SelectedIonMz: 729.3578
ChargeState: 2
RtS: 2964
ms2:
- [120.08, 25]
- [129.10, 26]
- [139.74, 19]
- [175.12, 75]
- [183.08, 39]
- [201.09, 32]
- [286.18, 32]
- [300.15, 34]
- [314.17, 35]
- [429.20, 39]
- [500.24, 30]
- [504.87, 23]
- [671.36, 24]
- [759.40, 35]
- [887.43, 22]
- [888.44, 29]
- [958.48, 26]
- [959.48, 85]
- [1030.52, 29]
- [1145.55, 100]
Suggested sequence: (+42.01)-SAIDAAESPYVHR, very strong, 99%
Calculated mass: 1456.6947 Da
Bonds covered: 7 of 12
Annotation:
175.12,y1
183.08,b2-H2O
429.20,b4
314.17,b3
300.15,int. AID
286.18,a3
201.09,b2
500.24,b5
958.48,y8
671.36,y5
887.43,y7

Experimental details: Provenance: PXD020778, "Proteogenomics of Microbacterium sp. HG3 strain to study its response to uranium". Organism(s): Microbacterium sp. Sample conditions: strain: HG3. enzyme=trypsin. Source instrument: Q Exactive HF.